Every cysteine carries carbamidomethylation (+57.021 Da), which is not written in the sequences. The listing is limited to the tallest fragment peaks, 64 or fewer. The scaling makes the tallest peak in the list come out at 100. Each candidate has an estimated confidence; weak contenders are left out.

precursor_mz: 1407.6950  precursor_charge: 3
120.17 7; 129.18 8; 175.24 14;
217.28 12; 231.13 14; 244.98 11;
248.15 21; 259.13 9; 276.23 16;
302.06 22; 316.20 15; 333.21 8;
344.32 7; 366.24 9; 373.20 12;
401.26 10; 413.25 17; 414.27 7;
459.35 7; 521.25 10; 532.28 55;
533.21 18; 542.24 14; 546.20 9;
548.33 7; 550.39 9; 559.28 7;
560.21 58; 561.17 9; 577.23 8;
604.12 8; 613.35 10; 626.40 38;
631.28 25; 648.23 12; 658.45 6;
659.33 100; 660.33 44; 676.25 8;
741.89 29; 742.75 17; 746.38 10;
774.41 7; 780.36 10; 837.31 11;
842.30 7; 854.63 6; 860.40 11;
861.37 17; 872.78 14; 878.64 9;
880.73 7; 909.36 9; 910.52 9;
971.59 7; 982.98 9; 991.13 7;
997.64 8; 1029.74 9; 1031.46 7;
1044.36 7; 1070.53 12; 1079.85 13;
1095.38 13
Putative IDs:
* QFGPFVSDYAILYGYSQQVNQAM[+15.9949]DSGLRPVVDSVNAIR (90%)
Formula: C188H286N50O59S
Theoretical neutral mass: 4220.0637 Da
Error: -0.1 ppm
Intensity explained: 43%
Cleavages seen: 9 of 37
Peak labels:
y6 659.33
b5-NH3 560.21
y6 isotope 660.33
a2 248.15
b4-NH3 413.25
b2 276.23
b3-NH3 316.20
y1 175.24
b8-H2O 860.40
y11++ or b11++ 613.35
b7-NH3 746.38
b2-NH3 259.13
b8 878.64
b5-NH3 isotope 561.17
y19++ 1029.74
b6 676.25
b3 333.21
b5 577.23
b5-H2O 559.28
imm. F 120.17
b4-NH3 isotope 414.27
y7 774.41
b6-H2O 658.45

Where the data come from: Sample origin: Salmonella phage SPN3US. Sample details: material: cells; medium: M9CA medium with glucose. Proteins were proteolysed with trypsin. The experiment used Orbitrap Fusion Lumos as its mass spectrometer. The fragment scans are low resolution (about ±0.5 m/z).